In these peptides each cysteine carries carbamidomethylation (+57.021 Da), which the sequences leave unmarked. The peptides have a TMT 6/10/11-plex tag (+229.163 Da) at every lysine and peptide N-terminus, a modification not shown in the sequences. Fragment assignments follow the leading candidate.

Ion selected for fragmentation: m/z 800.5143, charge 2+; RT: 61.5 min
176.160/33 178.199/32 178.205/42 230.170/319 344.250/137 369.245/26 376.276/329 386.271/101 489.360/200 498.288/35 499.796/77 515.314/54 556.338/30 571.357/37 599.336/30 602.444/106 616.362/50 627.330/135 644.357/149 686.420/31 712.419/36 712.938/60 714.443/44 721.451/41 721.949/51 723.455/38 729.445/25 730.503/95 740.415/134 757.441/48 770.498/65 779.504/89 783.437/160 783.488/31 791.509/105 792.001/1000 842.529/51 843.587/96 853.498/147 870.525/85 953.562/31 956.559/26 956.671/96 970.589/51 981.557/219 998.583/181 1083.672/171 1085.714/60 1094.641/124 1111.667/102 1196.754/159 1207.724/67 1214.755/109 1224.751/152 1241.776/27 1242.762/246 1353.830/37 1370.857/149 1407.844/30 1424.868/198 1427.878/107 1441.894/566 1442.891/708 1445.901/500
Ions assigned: 376.276 [y1], 489.360 [y2], 602.444 [y3], 730.503 [y4], 843.587 [y5], 956.671 [y6], 1085.714 [y7], 1214.755 [y8], 386.271 [b1], 515.314 [b2], 644.357 [b3], 757.441 [b4], 870.525 [b5], 998.583 [b6], 499.796 [b6++], 1111.667 [b7], 556.338 [b7++], 1224.751 [b8], 1196.754 [y8-H2O], 498.288 [b2-NH3], 627.330 [b3-NH3], 740.415 [b4-NH3], 853.498 [b5-NH3], 981.557 [b6-NH3], 1094.641 [b7-NH3], 1207.724 [b8-NH3], 616.362 [a3], 729.445 [a4], 842.529 [a5], 970.589 [a6], 1083.672 [a7], 791.509 [precursor-H2O++], 792.001 [precursor-NH3++], 230.170 [tag ion]
Candidate peptides:
- REEILQILK, probability 0.99
Modified residues: only the fixed ones
Chemical formula: C67[13C]8H132N16[15N]2O19
Monoisotopic mass: 1599.0125 Da
Matched intensity: 57%
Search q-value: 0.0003
From protein: Microsomal triglyceride transfer protein large subunit (Mttp, O08601)
Organism: Mus musculus

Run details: Organism: Mus musculus. Recorded for this sample: run type: fraction series; material: liver; genotype: Hlcs floxed; time: 24 h fasted; tmt mix: eGFP-injected control and iCre-injected Hlcs liver knockout; fraction: 9. The proteins had been digested by trypsin. Instrument and fragmentation method: Orbitrap Fusion Lumos, HCD.